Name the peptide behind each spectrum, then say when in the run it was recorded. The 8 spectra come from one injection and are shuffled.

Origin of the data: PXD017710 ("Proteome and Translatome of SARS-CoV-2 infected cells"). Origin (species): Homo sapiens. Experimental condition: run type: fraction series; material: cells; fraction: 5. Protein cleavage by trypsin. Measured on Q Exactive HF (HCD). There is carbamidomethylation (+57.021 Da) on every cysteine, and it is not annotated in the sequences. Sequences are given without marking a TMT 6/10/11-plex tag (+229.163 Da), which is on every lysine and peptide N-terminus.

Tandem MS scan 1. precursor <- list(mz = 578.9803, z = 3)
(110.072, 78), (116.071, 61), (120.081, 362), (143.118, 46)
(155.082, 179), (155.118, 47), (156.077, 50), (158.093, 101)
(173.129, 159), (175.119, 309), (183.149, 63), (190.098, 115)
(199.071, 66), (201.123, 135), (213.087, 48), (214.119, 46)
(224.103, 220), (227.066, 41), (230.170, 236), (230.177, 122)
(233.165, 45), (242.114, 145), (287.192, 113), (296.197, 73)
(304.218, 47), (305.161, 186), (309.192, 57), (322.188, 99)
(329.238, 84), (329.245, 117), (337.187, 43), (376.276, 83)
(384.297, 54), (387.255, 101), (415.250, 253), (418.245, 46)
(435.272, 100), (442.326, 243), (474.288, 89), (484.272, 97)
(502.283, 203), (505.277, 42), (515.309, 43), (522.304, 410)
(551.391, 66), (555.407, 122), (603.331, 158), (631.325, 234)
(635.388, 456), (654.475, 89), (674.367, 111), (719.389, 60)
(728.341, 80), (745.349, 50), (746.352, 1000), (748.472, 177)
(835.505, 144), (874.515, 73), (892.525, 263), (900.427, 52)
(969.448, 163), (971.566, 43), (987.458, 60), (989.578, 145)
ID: GQSEDPGSLLSLFR (99%)
Peak annotations:
| m/z | ion |
|---|---|
| 120.081 | imm(F) |
| 155.082 | int PG |
| 158.093 | y1-17 |
| 173.129 | int SL-28 |
| 175.119 | y1 |
| 201.123 | int SL |
| 213.087 | int DP |
| 224.103 | int PGS-18 |
| 230.170 | intact tag |
| 242.114 | int PGS |
| 287.192 | b1 |
| 305.161 | y2-17 |
| 309.192 | y5-18^2 |
| 322.188 | y2 |
| 387.255 | a2 |
| 415.250 | b2 |
| 418.245 | y3-17 |
| 435.272 | y3 |
| 474.288 | a3 |
| 484.272 | b3-18 |
| 502.283 | b3 |
| 505.277 | y4-17 |
| 522.304 | y4 |
| 603.331 | a4 |
| 631.325 | b4 |
| 635.388 | y5 |
| 728.341 | b5-18 |
| 746.352 | b5 |
| 748.472 | y6 |
| 835.505 | y7 |
| 874.515 | y8-18 |
| 892.525 | y8 |
| 900.427 | b7 |
| 969.448 | b8-18 |
| 971.566 | y9-18 |
| 987.458 | b8 |
| 989.578 | y9 |
RT (min): 121.6

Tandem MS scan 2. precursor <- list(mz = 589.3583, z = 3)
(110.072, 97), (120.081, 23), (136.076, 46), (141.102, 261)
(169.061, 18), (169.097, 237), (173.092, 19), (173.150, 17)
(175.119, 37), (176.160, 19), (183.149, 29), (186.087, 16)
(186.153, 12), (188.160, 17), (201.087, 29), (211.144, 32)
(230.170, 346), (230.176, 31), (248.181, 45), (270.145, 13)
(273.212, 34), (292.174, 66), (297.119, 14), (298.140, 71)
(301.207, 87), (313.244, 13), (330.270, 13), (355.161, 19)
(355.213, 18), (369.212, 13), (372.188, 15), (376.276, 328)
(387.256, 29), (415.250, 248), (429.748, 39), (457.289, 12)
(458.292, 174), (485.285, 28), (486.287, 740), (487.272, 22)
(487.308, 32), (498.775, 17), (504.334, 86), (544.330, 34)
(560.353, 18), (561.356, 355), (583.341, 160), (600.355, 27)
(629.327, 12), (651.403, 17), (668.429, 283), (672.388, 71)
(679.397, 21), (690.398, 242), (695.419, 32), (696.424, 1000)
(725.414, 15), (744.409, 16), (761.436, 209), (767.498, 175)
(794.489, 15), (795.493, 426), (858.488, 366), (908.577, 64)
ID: ANAPLVIPAEGQK (99%)
Peak annotations:
| m/z | ion |
|---|---|
| 141.102 | int AP-28 |
| 169.097 | int AP |
| 173.092 | int AE-28 |
| 183.149 | int PL-28 |
| 186.087 | int NA |
| 201.087 | int AE |
| 211.144 | int PL |
| 230.170 | intact tag |
| 273.212 | a1 |
| 298.140 | int PAE |
| 301.207 | b1 |
| 355.161 | int PAEG |
| 376.276 | y1 |
| 387.256 | a2 |
| 415.250 | b2 |
| 429.748 | y6^2 |
| 458.292 | a3 |
| 486.287 | b3 |
| 487.308 | y2-17 |
| 504.334 | y2 |
| 544.330 | y3-17 |
| 561.356 | y3 |
| 583.341 | b4 |
| 668.429 | a5 |
| 672.388 | y4-18 |
| 679.397 | b5-17 |
| 690.398 | y4 |
| 696.424 | b5 |
| 744.409 | y5-17 |
| 761.436 | y5 |
| 767.498 | a6 |
| 795.493 | b6 |
| 858.488 | y6 |
| 908.577 | b7 |
RT (min): 72.4

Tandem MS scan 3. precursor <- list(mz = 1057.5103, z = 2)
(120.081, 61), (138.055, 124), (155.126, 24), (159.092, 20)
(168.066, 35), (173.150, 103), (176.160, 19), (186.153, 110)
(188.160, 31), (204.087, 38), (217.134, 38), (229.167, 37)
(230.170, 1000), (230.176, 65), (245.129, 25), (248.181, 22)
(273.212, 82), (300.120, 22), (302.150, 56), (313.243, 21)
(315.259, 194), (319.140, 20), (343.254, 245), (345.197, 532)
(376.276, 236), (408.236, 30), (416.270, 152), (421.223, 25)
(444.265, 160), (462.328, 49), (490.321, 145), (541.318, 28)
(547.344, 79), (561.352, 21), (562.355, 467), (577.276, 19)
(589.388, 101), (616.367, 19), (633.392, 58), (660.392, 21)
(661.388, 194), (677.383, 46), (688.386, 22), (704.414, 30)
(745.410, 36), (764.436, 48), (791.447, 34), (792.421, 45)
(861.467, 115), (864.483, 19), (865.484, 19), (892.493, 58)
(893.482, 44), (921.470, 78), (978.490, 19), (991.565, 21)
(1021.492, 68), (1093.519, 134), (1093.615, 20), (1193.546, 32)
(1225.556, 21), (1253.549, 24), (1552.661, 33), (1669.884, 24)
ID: LFGNMEGDCPSDWK (99%)
Peak annotations:
| m/z | ion |
|---|---|
| 120.081 | imm(F) |
| 159.092 | imm(W) |
| 230.170 | intact tag |
| 300.120 | int PSD |
| 315.259 | a1 |
| 319.140 | int FGN |
| 343.254 | b1 |
| 376.276 | y1 |
| 462.328 | a2 |
| 490.321 | b2 |
| 547.344 | b3 |
| 562.355 | y2 |
| 633.392 | a4 |
| 661.388 | b4 |
| 677.383 | y3 |
| 764.436 | a5 |
| 792.421 | b5 |
| 861.467 | y5 |
| 921.470 | b6 |
| 978.490 | b7 |
| 1021.492 | y6 |
| 1093.519 | b8 |
| 1193.546 | y8 |
| 1225.556 | a9 |
| 1253.549 | b9 |
| 1552.661 | b12 |
RT (min): 103.8

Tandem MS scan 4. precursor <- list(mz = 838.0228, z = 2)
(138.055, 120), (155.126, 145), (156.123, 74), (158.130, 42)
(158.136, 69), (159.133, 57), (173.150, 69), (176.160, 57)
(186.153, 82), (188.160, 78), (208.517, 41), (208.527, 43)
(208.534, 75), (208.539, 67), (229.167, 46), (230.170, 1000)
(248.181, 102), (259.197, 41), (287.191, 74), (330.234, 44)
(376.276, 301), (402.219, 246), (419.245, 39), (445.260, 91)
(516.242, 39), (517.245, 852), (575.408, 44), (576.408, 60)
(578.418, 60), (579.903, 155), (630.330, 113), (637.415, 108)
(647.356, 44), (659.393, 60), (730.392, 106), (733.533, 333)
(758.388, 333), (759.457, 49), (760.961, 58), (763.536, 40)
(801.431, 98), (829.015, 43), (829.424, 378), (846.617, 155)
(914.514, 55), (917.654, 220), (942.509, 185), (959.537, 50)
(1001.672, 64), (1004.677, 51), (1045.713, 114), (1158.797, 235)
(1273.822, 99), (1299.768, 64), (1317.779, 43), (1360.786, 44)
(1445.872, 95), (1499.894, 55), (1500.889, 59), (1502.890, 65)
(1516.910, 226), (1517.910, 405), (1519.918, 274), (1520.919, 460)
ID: GDDLQAIKK (99%)
Peak annotations:
| m/z | ion |
|---|---|
| 230.170 | intact tag |
| 259.197 | a1 |
| 287.191 | b1 |
| 376.276 | y1 |
| 402.219 | b2 |
| 517.245 | b3 |
| 579.903 | y6^2 |
| 630.330 | b4 |
| 637.415 | y7^2 |
| 730.392 | a5 |
| 733.533 | y2 |
| 758.388 | b5 |
| 801.431 | a6 |
| 829.015 | parent-18^2 |
| 829.424 | b6 |
| 846.617 | y3 |
| 914.514 | a7 |
| 917.654 | y4 |
| 942.509 | b7 |
| 1045.713 | y5 |
| 1158.797 | y6 |
| 1273.822 | y7 |
| 1299.768 | b8 |
RT (min): 49.8

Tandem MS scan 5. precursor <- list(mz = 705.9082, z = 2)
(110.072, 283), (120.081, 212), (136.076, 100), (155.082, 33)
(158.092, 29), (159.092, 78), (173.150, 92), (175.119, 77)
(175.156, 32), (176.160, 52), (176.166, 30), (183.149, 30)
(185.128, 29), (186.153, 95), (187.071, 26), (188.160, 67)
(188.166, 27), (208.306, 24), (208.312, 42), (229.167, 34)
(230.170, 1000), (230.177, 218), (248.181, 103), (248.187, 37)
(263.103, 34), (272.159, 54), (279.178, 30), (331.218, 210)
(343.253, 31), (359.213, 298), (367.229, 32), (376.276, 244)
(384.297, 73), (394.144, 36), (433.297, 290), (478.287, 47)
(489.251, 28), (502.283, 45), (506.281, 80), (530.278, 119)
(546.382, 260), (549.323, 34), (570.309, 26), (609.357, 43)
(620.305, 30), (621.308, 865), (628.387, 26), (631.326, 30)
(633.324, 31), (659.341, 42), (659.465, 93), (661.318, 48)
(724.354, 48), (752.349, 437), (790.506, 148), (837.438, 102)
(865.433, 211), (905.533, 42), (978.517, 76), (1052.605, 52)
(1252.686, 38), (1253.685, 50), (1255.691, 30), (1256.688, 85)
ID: EFDMILGK (99%)
Peak annotations:
| m/z | ion |
|---|---|
| 120.081 | imm(F) |
| 230.170 | intact tag |
| 263.103 | int FD |
| 331.218 | a1 |
| 359.213 | b1 |
| 376.276 | y1 |
| 394.144 | int FDM |
| 433.297 | y2 |
| 478.287 | a2 |
| 506.281 | b2 |
| 546.382 | y3 |
| 621.308 | b3 |
| 659.465 | y4 |
| 724.354 | a4 |
| 752.349 | b4 |
| 790.506 | y5 |
| 837.438 | a5 |
| 865.433 | b5 |
| 905.533 | y6 |
| 978.517 | b6 |
| 1052.605 | y7 |
RT (min): 102.5

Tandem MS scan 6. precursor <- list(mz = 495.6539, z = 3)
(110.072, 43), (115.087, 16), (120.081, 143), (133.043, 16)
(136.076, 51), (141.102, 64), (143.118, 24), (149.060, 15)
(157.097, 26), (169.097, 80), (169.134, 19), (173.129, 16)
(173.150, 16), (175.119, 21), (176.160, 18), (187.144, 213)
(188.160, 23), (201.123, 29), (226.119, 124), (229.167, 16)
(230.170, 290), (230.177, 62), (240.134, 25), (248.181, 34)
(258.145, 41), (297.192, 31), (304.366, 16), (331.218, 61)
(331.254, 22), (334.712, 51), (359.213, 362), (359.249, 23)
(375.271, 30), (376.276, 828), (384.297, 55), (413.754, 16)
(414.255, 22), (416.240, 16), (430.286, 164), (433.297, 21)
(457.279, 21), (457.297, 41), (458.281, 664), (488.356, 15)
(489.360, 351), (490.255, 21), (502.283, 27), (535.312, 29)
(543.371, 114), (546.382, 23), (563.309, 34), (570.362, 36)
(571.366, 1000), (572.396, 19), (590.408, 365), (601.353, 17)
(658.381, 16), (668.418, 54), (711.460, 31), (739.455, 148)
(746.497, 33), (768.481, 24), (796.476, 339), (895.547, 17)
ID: EVLPAGVTIK (99%)
Peak annotations:
| m/z | ion |
|---|---|
| 141.102 | int PA-28 |
| 157.097 | int GV |
| 169.097 | int PA |
| 173.129 | int VT-28 |
| 201.123 | int VT |
| 226.119 | int PAG |
| 230.170 | intact tag |
| 240.134 | int GVT-18 |
| 258.145 | int GVT |
| 331.218 | a1 |
| 359.213 | b1 |
| 359.249 | y1-17 |
| 376.276 | y1 |
| 430.286 | a2 |
| 458.281 | b2 |
| 489.360 | y2 |
| 543.371 | a3 |
| 571.366 | b3 |
| 572.396 | y3-18 |
| 590.408 | y3 |
| 668.418 | b4 |
| 711.460 | a5 |
| 739.455 | b5 |
| 746.497 | y5 |
| 768.481 | a6 |
| 796.476 | b6 |
| 895.547 | b7 |
RT (min): 83.4

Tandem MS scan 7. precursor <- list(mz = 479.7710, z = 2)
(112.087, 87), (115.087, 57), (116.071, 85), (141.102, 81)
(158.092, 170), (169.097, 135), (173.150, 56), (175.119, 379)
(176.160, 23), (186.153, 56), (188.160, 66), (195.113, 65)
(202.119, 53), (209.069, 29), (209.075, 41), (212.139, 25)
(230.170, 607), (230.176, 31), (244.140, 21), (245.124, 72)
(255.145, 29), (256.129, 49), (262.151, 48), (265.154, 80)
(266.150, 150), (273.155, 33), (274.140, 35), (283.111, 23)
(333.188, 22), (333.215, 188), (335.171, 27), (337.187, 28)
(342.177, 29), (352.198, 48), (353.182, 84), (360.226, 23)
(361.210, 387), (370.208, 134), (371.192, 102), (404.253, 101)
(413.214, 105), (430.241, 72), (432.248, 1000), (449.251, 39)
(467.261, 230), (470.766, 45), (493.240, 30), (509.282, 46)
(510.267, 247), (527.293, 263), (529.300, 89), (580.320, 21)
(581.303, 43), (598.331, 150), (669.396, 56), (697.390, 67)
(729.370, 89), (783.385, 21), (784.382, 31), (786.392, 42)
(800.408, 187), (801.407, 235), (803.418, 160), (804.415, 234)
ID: MAPPASR (99%)
Peak annotations:
| m/z | ion |
|---|---|
| 112.087 | imm(R-17) |
| 141.102 | int AP-28 |
| 158.092 | y1-17 |
| 169.097 | int AP |
| 175.119 | y1 |
| 195.113 | int PP |
| 230.170 | intact tag |
| 244.140 | y2-18 |
| 245.124 | y2-17 |
| 255.145 | y5-18^2 |
| 256.129 | int PAS |
| 262.151 | y2 |
| 266.150 | int APP |
| 333.188 | y3 |
| 333.215 | a1 |
| 337.187 | int APPA |
| 353.182 | int PPAS |
| 361.210 | b1 |
| 404.253 | a2 |
| 413.214 | y4-17 |
| 430.241 | y4 |
| 432.248 | b2 |
| 470.766 | parent-18^2 |
| 509.282 | y5-18 |
| 510.267 | y5-17 |
| 527.293 | y5 |
| 529.300 | b3 |
| 580.320 | y6-18 |
| 581.303 | y6-17 |
| 598.331 | y6 |
| 669.396 | a5 |
| 697.390 | b5 |
RT (min): 16.2

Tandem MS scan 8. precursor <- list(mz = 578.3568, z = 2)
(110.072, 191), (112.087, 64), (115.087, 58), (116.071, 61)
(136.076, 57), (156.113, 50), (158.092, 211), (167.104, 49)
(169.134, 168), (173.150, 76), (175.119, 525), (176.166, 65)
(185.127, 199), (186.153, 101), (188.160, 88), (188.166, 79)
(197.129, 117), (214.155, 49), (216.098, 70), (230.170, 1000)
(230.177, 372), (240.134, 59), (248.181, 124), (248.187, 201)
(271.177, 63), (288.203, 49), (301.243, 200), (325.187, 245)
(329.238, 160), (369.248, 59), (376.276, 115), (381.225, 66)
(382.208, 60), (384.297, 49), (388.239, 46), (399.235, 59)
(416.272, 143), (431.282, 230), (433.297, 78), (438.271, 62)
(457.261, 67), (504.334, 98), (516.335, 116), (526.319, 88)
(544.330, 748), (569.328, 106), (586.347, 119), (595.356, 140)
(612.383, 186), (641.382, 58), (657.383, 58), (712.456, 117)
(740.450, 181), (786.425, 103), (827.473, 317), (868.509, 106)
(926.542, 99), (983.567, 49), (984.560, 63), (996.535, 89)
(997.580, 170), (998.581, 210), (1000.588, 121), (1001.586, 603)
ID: VSQPVQLR (99%)
Peak annotations:
| m/z | ion |
|---|---|
| 112.087 | imm(R-17) |
| 158.092 | y1-17 |
| 175.119 | y1 |
| 230.170 | intact tag |
| 271.177 | y2-17 |
| 288.203 | y2 |
| 301.243 | a1 |
| 325.187 | int QPV |
| 329.238 | b1 |
| 399.235 | y3-17 |
| 416.272 | b2 |
| 438.271 | int PVQL |
| 516.335 | a3 |
| 526.319 | b3-18 |
| 544.330 | b3 |
| 595.356 | y5-17 |
| 612.383 | y5 |
| 641.382 | b4 |
| 712.456 | a5 |
| 740.450 | b5 |
| 827.473 | y7 |
| 868.509 | b6 |
RT (min): 37.2